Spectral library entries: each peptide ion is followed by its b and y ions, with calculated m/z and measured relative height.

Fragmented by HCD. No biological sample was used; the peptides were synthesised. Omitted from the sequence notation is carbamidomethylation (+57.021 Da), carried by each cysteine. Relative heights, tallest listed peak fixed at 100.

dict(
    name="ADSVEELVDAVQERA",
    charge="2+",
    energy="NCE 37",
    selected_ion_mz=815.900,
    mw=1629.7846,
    mz_values=np.array([187.07,246.16,274.10,373.17,375.20,502.21,503.26,602.33,631.26,673.36,744.34,771.38,788.39,887.46,1000.54,1129.58,1258.63]),
    intensity_values=np.array([35,23,48,8,12,6,32,28,4,100,3,5,87,81,50,38,42]),
    annotation=["b2","y2","b3","b4","y3","b5","y4","y5","b6","y6","b7","b14^2+","y7","y8","y9","y10","y11"]
)

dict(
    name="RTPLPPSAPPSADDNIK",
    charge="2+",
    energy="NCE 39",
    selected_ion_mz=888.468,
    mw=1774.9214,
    mz_values=np.array([147.11,260.20,374.24,468.29,489.27,749.43,820.47,917.52,956.47,1101.61,1287.67,1308.64,1402.70,1516.74]),
    intensity_values=np.array([49,19,16,81,12,27,100,11,34,13,34,14,54,11]),
    annotation=["y1","y2","y3","b4","y4","b7","b8","b9","y9","b11","b13","y13","b14","b15"]
)

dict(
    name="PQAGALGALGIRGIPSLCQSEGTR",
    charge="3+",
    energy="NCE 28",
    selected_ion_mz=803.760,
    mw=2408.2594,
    mz_values=np.array([175.12,226.12,297.16,333.19,354.18,425.21,538.30,549.26,567.76,581.84,595.32,638.38,666.36,779.44,787.41,815.92,872.46,907.98,936.49,993.03,1028.55,1057.06,1092.58,1134.52,1156.61,1275.75]),
    intensity_values=np.array([3,62,22,3,7,11,10,1,8,2,2,9,2,2,1,12,7,7,52,29,12,48,100,12,16,2]),
    annotation=["y1","b2","b3","y3","b4","b5","b6","y5","y10^2+","b13^2+","b7","b14^2+","b8","b9","y14^2+","y15^2+","y16^2+","y17^2+","y18^2+","y19^2+","y20^2+","y21^2+","y22^2+","y10","y23^2+","b14"]
)

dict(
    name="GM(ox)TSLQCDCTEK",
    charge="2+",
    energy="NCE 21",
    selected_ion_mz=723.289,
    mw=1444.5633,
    mz_values=np.array([147.11,205.06,276.16,306.11,377.20,393.14,470.68,506.23,527.22,537.23,570.74,621.26,634.29,652.26,694.78,794.32,812.29,909.34,940.35,1053.43,1069.37,1140.47,1170.42,1241.51,1299.46]),
    intensity_values=np.array([13,54,8,42,11,16,2,28,4,17,3,59,23,24,7,9,87,8,100,53,6,57,4,66,8]),
    annotation=["y1","b2","y2","b3","y3","b4","y7^2+","b5","y8^2+","y4","y9^2+","y10^2+","b6","y5","y11^2+","b7","y6","b8","y7","y8","b9","y9","b10","y10","b11"]
)